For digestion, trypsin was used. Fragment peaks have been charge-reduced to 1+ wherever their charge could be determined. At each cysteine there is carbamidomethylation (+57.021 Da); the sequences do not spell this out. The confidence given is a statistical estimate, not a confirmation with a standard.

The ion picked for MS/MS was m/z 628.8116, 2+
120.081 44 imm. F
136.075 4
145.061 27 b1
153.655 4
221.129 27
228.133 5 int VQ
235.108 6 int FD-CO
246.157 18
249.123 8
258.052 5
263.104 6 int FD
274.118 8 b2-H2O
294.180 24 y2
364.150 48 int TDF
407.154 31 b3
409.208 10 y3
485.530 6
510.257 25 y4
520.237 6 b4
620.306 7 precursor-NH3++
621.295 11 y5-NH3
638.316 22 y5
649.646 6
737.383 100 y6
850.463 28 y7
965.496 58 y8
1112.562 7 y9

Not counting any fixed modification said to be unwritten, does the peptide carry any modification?
Yes, the peptide is modified: carbamylation on the N-terminus.

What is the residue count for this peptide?
Its length is 10 residues.

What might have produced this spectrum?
{"(+43.01)-TFDIVQTDFK": 0.90}

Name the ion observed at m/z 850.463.
The annotation at m/z 850.463 is y7, which stands for the last 7 residues (IVQTDFK), charge 1+.